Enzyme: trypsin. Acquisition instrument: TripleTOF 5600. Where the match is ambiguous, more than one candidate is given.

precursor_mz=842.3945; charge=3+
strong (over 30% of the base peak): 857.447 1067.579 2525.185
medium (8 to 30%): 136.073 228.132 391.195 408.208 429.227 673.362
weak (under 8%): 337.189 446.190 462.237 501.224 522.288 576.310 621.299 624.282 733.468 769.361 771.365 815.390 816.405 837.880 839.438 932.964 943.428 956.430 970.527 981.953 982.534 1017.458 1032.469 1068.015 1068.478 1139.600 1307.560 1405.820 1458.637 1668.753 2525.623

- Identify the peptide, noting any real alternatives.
  LNYATC[+57.0215]DDS[+79.9663]PKLPLPSPSGGLSR, probability 99%

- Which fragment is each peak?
  y6 576.310, y7 673.362, y7++ 337.189, y9 857.447, y9++ 429.227, y10 970.527, y11 1067.579, y14 1405.820, y18++ 981.953, y19++ 1032.469, y20++ 1068.015, b2 228.132, b3 391.195, b4 462.237, b14 1668.753, y9-H2O 839.438, y18-H3PO4++ 932.964, b11-H3PO4++ 624.282, prec 2525.185, immonium Y 136.073

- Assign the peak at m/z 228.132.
  It is b2 at m/z 228.132: the first 2 residues (LN), charge 1+.

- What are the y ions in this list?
  y6, y7, y9, y10, y11, y14, y18, y19 and y20.